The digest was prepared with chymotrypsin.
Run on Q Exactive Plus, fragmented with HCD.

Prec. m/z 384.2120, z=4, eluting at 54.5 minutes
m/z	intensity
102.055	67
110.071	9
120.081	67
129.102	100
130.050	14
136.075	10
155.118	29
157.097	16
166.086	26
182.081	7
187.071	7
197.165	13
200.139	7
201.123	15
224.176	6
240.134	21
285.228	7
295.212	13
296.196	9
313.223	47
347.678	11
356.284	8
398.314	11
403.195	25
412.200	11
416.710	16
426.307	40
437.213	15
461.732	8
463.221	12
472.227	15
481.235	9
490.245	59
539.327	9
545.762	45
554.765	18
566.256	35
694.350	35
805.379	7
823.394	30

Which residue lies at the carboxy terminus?
F (phenylalanine).

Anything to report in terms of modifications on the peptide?
No modifications to list.

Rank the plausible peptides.
KLALEGVEKERDF
Match confidence: 99%
Could also be: none found

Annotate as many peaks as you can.
102.06 [immonium E], 120.08 [immonium F], 129.10 [GV-CO internal], 157.10 [GV internal], 166.09 [y1], 187.07 [EG internal], 224.18 [b2-H2O], 285.23 [a3], 295.21 [b3-H2O], 296.20 [b3-NH3], 313.22 [b3], 347.68 [y5 2+], 398.31 [a4], 403.20 [y6-H2O 2+], 412.20 [y6 2+], 426.31 [b4], 437.21 [y3], 461.73 [y7 2+], 481.24 [y8-H2O 2+], 490.25 [y8 2+], 545.76 [y9-H2O 2+], 554.77 [y9 2+], 566.26 [y4], 694.35 [y5], 805.38 [y6-H2O], 823.39 [y6]

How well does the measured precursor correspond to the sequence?
The error is -0.6 ppm relative to the theoretical m/z of 384.2122.

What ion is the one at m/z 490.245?
m/z 490.245 is assigned as y8 2+, that is, the last 8 residues (GVEKERDF), charge 2+.

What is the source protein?
Microtubule-associated protein RP/EB family member 2 (MAPRE2, Q15555), residues 255 to 267.